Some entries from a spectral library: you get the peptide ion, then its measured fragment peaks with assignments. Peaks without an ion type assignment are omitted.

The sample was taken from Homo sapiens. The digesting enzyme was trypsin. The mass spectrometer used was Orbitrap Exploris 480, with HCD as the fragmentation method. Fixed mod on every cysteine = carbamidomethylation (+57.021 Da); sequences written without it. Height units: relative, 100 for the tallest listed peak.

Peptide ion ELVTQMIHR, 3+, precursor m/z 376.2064
[156.593] 11 = y2++
[158.093] 14 = y1-NH3
[175.119] 100 = y1
[213.135] 12 = y3++
[215.139] 34 = a2
[312.178] 42 = y2
[334.175] 14 = y5-NH3++
[393.208] 12 = y6++
[425.263] 48 = y3
[556.300] 40 = y4
[684.363] 14 = y5
Reliability: secure

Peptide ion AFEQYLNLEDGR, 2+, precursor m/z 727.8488
[175.119] 36 = y1
[191.118] 85 = a2
[219.113] 53 = b2
[232.141] 43 = y2
[240.099] 26 = internal-EQ-H2O
[258.109] 20 = internal-EQ
[277.119] 13 = internal-FE
[347.167] 16 = y3
[348.155] 17 = b3
[476.210] 31 = b4
[589.294] 25 = y5
[703.339] 69 = y6
[816.422] 94 = y7
[979.485] 100 = b8
[1090.519] 19 = b9-H2O
[1107.546] 52 = y9
[1218.573] 12 = y10-H2O
[1236.590] 40 = y10
Reliability: secure

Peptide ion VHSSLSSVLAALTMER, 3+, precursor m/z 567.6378
[175.119] 61 = y1
[435.202] 23 = y3
[536.249] 68 = y4
[649.334] 58 = y5
[680.340] 52 = b7-H2O
[698.347] 36 = b7
[720.370] 96 = y6
[779.407] 50 = b8-H2O
[791.409] 100 = y7
[797.416] 63 = b8
[892.494] 45 = b9-H2O
[904.492] 31 = y8
Reliability: secure